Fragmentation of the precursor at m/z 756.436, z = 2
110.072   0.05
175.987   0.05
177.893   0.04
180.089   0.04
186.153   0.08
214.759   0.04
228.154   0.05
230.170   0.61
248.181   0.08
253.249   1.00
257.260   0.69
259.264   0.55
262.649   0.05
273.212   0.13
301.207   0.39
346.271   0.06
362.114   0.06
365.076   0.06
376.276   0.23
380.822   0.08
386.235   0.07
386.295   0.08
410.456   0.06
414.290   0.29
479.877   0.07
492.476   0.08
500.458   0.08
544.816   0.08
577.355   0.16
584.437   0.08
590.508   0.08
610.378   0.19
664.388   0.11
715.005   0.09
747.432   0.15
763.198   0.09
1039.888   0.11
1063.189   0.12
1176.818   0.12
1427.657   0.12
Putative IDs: {"(+229.16)-ALYSTHSFK(+229.16)": "near certain, 99%"}
Calculated mass: 1510.8550 Da; Intensity explained: 36%; Bonds covered: 7 of 8; Neutral mass: 1510.857 Da
Fragment assignments: imm. H = 110.072, tag ion = 230.170, a1 = 273.212, b1 = 301.207, y1 = 376.276, a2 = 386.295, b2 = 414.290, b3 = 577.355, y3 = 610.378, b4 = 664.388, y4 = 747.432

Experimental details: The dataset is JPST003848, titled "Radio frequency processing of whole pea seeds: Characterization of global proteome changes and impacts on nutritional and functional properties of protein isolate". The sample under study is from Lathyrus oleraceus subsp. oleraceus. Yellow pea seeds were treated with radio frequency processing and the protein isolate was analysed by TMT-labelled global proteomics. Runs are fractions of two TMT plexes; the mixed conditions are labelled within each run. Sample conditions: material: seed protein isolate. Proteins were digested with trypsin. These spectra were measured on Q Exactive.